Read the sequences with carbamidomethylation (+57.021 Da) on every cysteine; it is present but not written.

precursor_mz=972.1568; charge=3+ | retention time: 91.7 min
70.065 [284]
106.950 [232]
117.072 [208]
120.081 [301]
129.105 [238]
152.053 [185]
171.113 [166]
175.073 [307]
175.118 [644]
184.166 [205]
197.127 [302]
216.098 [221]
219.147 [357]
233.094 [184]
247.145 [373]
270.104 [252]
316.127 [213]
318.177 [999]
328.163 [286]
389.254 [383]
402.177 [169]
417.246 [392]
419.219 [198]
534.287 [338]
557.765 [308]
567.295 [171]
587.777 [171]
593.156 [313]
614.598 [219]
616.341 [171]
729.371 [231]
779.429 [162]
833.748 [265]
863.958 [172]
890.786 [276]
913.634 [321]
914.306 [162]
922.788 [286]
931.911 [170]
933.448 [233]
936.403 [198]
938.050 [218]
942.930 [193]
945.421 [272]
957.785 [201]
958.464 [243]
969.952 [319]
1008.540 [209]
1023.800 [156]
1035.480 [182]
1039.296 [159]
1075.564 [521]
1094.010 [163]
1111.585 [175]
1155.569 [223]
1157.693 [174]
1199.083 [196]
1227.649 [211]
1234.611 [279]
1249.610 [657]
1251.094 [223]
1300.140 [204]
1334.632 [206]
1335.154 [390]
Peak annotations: 175.118 y1 | 616.341 y5 | 1227.649 y11 | 1075.564 y20^2 | 1155.569 y21^2 | 1199.083 y22^2 | 1249.610 y23^2 | 247.145 b2 | 318.177 b3 | 417.246 b4 | 534.287 y9-H2O^2 | 219.147 a2 | 389.254 a4 | 402.177 int(QMAA) | 70.065 Imm-P | 120.081 Imm-F
Leading candidate: FVAVTSCPTGIAHSQMAAENLLQIAER
Estimated probability: 90%
Also possible: none close
Mods: only the fixed ones | Monoisotopic mass: 2913.4477 Da | Explained intensity: 36% | From protein: PTS sugar transporter subunit IIC (ptsB, I3R4V6) | Precursor neutral mass: 2913.449 Da | Order not shown by the fragments: F1-V2, P8-M16, A17-L22, Q23-E26

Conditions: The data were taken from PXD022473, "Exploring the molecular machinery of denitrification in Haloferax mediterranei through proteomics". Organism(s): Haloferax mediterranei ATCC 33500. Enzymatic digestion was performed using trypsin. Fragmentation by CID.